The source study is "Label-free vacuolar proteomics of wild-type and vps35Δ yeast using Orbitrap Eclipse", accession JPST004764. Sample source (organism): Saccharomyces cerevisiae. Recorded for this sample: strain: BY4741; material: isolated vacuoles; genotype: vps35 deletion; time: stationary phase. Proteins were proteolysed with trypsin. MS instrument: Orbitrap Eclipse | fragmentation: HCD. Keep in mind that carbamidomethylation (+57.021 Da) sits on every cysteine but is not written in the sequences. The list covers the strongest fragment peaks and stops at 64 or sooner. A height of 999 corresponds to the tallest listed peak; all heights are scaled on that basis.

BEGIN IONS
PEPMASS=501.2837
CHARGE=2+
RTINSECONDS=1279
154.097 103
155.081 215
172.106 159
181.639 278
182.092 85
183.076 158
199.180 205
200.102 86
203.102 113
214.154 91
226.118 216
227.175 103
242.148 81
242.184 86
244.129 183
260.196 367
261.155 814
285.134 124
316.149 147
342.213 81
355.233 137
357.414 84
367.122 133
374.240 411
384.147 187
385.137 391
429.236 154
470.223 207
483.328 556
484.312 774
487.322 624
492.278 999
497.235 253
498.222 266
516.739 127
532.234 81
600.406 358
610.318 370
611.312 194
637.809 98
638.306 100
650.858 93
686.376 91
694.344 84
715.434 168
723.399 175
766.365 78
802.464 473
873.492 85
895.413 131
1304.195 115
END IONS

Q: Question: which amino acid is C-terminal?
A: Lysine, i.e. K.

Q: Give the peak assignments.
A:
261.155: y2 +NK
374.240: y3 +I
487.322: y4 +L
600.406: y5 +I
715.434: y6 +D
802.464: y7 +S
200.102: b2 +QA
244.129: y2-NH3
182.092: b2-H2O
183.076: b2-NH3
384.147: b4-H2O
385.137: b4-NH3
497.235: b5-H2O
498.222: b5-NH3
610.318: b6-H2O
723.399: b7-H2O
172.106: a2
492.278: prec-H2O++
199.180: int. IL-CO
227.175: int. IL
316.149: int. SDI
429.236: int. SDIL

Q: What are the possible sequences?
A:
1) QASDILINK | secure, 99%

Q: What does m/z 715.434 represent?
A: m/z 715.434, ion y6, the last 6 residues (DILINK), charge 1+.